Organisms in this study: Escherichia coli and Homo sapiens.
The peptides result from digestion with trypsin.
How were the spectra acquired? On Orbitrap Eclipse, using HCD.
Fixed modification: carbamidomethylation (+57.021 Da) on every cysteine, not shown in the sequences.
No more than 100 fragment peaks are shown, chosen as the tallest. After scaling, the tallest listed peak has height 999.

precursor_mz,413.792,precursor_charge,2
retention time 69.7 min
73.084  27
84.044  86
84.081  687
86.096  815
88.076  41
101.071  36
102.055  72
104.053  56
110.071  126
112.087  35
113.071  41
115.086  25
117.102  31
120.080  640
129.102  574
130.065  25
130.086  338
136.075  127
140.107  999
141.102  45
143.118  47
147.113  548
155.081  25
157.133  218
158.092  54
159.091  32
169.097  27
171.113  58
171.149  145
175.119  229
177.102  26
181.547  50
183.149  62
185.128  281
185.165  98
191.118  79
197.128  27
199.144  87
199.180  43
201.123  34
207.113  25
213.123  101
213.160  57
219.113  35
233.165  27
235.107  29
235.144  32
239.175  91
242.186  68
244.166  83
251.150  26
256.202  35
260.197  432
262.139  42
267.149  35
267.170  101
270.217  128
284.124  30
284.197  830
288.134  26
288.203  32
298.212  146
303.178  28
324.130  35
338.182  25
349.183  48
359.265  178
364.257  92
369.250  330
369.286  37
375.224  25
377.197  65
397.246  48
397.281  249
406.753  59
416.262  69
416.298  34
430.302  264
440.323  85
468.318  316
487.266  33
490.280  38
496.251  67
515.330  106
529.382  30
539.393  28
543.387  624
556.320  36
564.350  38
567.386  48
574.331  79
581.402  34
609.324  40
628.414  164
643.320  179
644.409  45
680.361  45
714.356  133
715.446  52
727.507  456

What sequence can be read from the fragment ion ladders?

The uncharged mass of the precursor at m/z 413.792 (2+) is 825.569 Da.

Reading from the C-terminal end, the y series starts at water plus a proton (19.018):
y1 147.113: +128.095 = K
y2 260.197: +113.084 = L/I
y3 359.265: +99.068 = V
y4 430.302: +71.037 = A
y5 543.387: +113.085 = L/I
y ion 727.507: +184.120 = perhaps A + L/I (order unknown)
From the end of the y ladder to the whole peptide (MH+): 99.07 = V

b ladder as read from the N-terminus, with a proton (1.007) as the base:
b ion 284.197: +283.190 = a gap, left open
b ion 397.281: +113.084 = L/I
b ion 468.318: +71.037 = A
b ion 567.386: +99.068 = V
Step from the final b ion to the whole peptide (MH+ - H2O): 241.18 = perhaps K + L/I (order unknown)

Sequence with mass gaps: V<gap 184.120>LAVLK. L is written for L/I.

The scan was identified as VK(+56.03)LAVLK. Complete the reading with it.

K(+56.03) accounts for the 184.120 gap (calc. 184.121).
Its calculated mass is 825.569 Da, and the precursor gives 825.569.

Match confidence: 0.90
Marked peaks: 84.081 = K-17 immonium | 86.096 = L/I immonium | 129.102 = y1-18 | 130.086 = y1-17 | 147.113 = y1 | 242.186 = y2-18 | 256.202 = a2 | 260.197 = y2 | 267.170 = b2-17 | 284.197 = b2 | 359.265 = y3 | 364.257 = y6^2+ | 369.250 = int. K(+56.03)LA | 369.286 = a3 | 397.281 = b3 | 430.302 = y4 | 440.323 = a4 | 468.318 = b4 | 539.393 = a5 | 543.387 = y5 | 567.386 = b5 | 727.507 = y6